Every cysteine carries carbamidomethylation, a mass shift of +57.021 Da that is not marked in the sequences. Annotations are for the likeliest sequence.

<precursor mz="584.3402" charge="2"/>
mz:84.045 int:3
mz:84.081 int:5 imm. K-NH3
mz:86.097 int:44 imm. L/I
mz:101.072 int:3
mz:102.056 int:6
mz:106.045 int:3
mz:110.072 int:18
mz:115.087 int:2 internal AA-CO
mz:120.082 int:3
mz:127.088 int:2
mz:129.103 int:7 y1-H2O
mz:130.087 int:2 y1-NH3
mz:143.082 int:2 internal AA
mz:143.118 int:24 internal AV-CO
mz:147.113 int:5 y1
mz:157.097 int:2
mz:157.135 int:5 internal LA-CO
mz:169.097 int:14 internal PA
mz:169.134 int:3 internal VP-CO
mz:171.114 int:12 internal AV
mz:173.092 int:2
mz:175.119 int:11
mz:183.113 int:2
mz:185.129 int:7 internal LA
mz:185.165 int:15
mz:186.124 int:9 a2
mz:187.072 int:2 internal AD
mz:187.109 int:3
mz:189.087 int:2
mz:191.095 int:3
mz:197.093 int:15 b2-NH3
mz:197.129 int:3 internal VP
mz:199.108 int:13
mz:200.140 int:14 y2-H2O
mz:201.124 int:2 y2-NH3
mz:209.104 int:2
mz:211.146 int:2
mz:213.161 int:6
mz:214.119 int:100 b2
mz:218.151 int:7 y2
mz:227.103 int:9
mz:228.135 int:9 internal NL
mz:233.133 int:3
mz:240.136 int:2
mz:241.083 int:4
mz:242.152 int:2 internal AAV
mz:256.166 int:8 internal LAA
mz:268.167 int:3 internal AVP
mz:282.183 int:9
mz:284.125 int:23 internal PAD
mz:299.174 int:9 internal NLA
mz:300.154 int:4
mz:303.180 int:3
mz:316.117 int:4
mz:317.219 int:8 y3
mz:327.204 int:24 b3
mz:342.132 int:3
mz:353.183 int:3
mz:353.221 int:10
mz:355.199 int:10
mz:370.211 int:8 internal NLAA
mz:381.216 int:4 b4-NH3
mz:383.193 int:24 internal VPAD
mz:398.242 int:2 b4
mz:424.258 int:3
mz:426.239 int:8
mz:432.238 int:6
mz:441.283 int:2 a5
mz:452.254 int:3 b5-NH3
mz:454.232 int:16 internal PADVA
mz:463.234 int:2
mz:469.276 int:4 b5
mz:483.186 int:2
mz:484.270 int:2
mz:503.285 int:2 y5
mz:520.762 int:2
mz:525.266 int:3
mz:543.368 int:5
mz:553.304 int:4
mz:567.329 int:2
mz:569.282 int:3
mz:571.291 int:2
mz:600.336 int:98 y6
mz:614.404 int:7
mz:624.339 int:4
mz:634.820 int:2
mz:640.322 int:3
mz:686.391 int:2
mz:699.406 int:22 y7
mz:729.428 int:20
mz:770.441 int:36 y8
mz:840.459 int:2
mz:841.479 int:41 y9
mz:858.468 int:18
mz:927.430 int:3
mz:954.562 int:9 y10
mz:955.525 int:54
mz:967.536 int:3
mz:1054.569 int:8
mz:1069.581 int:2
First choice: VNLAAVPADVAK
Confidence: 99%
Intensity explained: 66%
Backbone bonds with an ion: 9 of 11
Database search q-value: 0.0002
Precursor neutral mass: 1166.666 Da
Order taken from the database: V1-N2, A8-D9

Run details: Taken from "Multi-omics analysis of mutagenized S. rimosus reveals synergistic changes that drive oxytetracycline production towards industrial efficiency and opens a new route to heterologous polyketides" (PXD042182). The material is from Streptomyces rimosus subsp. rimosus. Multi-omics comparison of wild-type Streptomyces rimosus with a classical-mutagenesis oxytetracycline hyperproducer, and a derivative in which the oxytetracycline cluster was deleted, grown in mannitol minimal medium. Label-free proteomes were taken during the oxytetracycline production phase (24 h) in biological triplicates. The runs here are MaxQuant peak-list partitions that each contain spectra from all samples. The sample: material: cells. Protease for the digest: trypsin. The peptides were measured on Q Exactive HF. The peak lists were processed by MaxQuant, which moves fragments of known charge to their 1+ m/z.